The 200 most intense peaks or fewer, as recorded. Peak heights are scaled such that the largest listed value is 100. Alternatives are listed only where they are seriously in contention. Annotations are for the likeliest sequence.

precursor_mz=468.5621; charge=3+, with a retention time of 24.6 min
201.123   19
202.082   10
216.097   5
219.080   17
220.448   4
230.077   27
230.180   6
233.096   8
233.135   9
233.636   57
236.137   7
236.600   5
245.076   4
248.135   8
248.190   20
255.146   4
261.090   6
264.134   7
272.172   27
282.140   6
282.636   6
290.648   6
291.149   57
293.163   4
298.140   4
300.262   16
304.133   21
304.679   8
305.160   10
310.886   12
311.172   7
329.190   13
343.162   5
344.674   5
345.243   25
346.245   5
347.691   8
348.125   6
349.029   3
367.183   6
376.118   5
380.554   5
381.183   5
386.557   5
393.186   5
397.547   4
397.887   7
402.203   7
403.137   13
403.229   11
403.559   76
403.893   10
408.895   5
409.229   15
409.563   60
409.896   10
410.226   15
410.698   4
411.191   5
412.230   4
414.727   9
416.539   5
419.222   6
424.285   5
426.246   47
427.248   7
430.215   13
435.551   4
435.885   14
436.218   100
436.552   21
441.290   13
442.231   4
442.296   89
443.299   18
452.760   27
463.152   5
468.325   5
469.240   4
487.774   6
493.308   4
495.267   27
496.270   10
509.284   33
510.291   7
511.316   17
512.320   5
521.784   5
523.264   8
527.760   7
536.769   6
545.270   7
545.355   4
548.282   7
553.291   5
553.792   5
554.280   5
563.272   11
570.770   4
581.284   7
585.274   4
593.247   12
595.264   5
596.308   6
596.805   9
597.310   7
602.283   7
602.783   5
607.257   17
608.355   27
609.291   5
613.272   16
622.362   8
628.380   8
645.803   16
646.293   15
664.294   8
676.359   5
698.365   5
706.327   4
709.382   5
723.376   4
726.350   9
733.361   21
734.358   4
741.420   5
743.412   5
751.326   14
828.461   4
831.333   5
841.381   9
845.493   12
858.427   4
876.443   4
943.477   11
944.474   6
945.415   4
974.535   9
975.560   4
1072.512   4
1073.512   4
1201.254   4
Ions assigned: 248.19 y2 +PK(+4), 345.24 y3 +P, 442.30 y4 +P, 609.29 y5 +S(ph), 741.42 y6 +K(+4), 414.73 y7^2 +S, 943.48 y8 +D, 1072.51 y9 +E, 536.77 y9^2, 602.28 y10^2 +M, 645.80 y11^2 +S, 201.12 b2 +LS, 230.18 y2-H2O, 424.29 y4-H2O, 511.32 y5-H3PO4, 845.49 y8-H3PO4, 974.54 y9-H3PO4, 487.77 y9-H3PO4^2, 527.76 y9-H2O^2, 553.29 y10-H3PO4^2, 596.81 y11-H3PO4^2, 346.25 y3+i, 443.30 y4+i, 512.32 y5-H3PO4+i, 553.79 y10-H3PO4^2+i, 597.31 y11-H3PO4^2+i, 602.78 y10^2+i, 944.47 y8+i, 1073.51 y9+i
Candidates, best first: {"LSMEDSK(+4)S(ph)PPPK(+4)": "very likely, 95%"}
Mods: a SILAC label on K7, phosphorylation on S8 and a SILAC label on K12; Molecular formula: C56H87[2H]8N14O23PS; Calculated mass: 1402.6655 Da; Error: -0.7 ppm; Explained intensity: 21%; Bond coverage: 10 of 11; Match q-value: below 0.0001; Residues whose order the peaks leave open: P11-K12

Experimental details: The sample originates from Homo sapiens. Recorded for this sample: strain: Jurkat (CD22BBz CAR clone) co-incubated with NALM6; material: cells; time: 15 min co-incubation; extract: phosphopeptides (TiO2 and Fe-NTA enrichment); fraction: high pH fraction 5. The proteins were cleaved with trypsin. Tandem mass spectra were obtained on Q Exactive HF-X by means of HCD fragmentation.